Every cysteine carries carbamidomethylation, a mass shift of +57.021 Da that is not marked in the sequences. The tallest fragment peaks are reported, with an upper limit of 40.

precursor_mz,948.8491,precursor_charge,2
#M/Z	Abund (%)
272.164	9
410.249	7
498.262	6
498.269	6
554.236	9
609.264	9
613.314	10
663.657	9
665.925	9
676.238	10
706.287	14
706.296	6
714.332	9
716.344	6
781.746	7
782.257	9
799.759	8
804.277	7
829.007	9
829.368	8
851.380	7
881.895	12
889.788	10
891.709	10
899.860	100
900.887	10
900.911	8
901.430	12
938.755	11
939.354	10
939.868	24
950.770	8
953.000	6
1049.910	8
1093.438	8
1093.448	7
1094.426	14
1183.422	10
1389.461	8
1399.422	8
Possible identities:
  RAS[Phospho]IS[Phospho]EPS[Phospho]DTDPEPR (tentative)
Identified fragments:
mz,ion
899.860,precursor-H3PO4++
714.332,y6+
1093.438,y9+
829.368,y7+
1399.422,b11+
1389.461,y11+
804.277,b6+
410.249,b4-H3PO4+
498.269,y4+
706.296,b6-H3PO4+

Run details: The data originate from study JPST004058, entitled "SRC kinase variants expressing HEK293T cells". The sample is from Homo sapiens. The sample: strain: HEK293T; material: cell lysate; extract: TiO2 phosphopeptide enrichment. Proteolysis: trypsin.